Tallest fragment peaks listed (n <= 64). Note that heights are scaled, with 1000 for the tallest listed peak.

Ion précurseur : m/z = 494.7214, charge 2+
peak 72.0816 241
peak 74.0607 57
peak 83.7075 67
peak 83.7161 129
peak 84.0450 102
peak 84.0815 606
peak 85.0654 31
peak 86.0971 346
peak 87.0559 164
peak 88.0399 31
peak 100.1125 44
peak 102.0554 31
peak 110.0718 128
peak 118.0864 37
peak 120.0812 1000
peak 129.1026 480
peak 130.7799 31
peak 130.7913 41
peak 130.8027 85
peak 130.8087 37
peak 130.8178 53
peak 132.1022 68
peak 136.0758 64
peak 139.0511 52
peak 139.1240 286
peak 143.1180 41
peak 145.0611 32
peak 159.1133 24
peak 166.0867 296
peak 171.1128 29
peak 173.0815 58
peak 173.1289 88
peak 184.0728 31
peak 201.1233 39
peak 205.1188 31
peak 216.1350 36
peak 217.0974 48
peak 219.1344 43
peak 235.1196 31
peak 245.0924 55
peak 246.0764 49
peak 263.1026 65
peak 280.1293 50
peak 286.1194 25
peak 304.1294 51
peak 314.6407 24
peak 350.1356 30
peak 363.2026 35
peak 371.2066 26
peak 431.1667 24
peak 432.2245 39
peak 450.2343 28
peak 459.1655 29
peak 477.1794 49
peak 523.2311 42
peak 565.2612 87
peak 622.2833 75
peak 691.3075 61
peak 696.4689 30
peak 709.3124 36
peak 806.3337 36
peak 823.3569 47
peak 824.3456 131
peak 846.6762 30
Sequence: KSFSDGSNF
ID confidence: almost certain
PTMs: none
Theoretical neutral mass: 987.4298 Da
Precursor error: -1.5 ppm
Backbone bonds with an ion: 7 of 8
Protein's organism: Homo sapiens
Measured neutral mass: 987.428 Da
Stretches of unproven order: K1-S2
Fragment matches: 166.0867 y1, 280.1293 y2, 216.1350 b2, 363.2026 b3, 450.2343 b4, 565.2612 b5, 622.2833 b6, 709.3124 b7, 823.3569 b8, 263.1026 y2-NH3, 350.1356 y3-NH3, 432.2245 b4-H2O, 691.3075 b7-H2O, 806.3337 b8-NH3, 84.0815 immonium K-NH3, 87.0559 immonium N, 88.0399 immonium D, 120.0812 immonium F

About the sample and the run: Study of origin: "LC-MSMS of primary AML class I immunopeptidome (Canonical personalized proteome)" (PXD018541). The biological source of the sample is Homo sapiens. Conditions of this sample: material: leukemic blasts; clinical group: acute myeloid leukemia; extract: MHC class I peptides. Measurement was carried out with no protease digestion. Instrument = Q Exactive HF.